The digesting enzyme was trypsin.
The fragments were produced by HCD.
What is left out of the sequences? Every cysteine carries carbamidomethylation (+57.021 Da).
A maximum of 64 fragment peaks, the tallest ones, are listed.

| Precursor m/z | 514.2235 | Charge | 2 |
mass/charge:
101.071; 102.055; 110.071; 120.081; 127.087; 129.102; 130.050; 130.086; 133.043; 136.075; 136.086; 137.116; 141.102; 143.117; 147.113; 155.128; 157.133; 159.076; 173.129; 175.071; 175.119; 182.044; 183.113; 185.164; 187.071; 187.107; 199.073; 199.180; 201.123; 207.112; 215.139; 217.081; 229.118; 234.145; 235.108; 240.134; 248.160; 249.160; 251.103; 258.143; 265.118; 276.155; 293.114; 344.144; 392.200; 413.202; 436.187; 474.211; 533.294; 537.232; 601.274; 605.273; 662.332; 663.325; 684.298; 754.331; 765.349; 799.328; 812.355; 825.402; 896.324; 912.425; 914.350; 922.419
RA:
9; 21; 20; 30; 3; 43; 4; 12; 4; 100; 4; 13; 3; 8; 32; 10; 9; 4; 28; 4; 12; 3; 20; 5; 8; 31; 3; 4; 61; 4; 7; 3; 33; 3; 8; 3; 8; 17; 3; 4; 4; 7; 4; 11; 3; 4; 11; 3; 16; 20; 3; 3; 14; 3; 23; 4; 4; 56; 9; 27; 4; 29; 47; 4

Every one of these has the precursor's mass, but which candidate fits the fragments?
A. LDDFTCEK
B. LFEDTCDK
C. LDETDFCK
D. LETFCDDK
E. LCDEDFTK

A.

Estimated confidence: 0.99
Peak assignments: 102.06 is Imm-E | 120.08 is Imm-F | 129.10 is y1-H2O | 130.09 is y1-NH3 | 133.04 is Imm-C(cam) | 147.11 is y1 | 201.12 is a2 | 229.12 is b2 | 258.14 is y2-H2O | 276.16 is y2 | 344.14 is b3 | 436.19 is y3 | 537.23 is y4 | 684.30 is y5 | 799.33 is y6 | 914.35 is y7